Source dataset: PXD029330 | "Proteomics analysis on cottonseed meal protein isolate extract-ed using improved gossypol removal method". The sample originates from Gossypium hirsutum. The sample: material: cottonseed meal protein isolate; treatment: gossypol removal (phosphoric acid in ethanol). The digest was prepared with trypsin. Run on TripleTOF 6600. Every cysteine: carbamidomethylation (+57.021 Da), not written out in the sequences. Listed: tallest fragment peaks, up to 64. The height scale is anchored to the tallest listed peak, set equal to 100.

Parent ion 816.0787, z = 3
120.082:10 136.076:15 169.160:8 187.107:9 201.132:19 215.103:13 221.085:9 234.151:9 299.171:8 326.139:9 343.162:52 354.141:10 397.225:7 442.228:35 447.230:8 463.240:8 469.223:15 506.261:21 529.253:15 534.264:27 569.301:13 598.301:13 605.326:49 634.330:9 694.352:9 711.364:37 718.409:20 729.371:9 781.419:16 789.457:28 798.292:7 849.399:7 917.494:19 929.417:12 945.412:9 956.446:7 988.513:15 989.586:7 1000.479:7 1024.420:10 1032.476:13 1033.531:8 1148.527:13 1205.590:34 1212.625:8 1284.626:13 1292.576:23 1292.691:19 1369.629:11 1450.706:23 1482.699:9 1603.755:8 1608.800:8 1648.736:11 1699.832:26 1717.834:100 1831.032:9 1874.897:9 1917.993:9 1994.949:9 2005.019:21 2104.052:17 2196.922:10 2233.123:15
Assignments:
ion	m/z
y_5+	506.261
y_6+ +V	605.326
y_7+ +I	718.409
y_8+ +A	789.457
y_9+ +Q	917.494
y_12+ +GCA	1205.590
y_15+ +SAS	1450.706
y_18+ +PVA	1717.834
y_20+ +SI	1917.993
y_21+ +S	2005.019
y_22+ +V	2104.052
b_2+ +DV	215.103
b_3+ +Q	343.162
b_4+ +V	442.228
b_5+ +S	529.253
b_7+ +SI	729.371
y_17-NH3+	1603.755
y_18-H2O+	1699.832
b_3-NH3+	326.139
b_7-H2O+	711.364
a_2+	187.107
Peptide: DVQVSSIPVASASGCAQAIVNSASK, probability 0.99
PTMs: only the fixed ones
Molecular formula: C101H172N30O38S
Mass error: -1.1 ppm
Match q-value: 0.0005
Order not fixed by the main ion series: D1-V2, S6-I7, P8-A10, S11-S13, G14-A16, N21-K25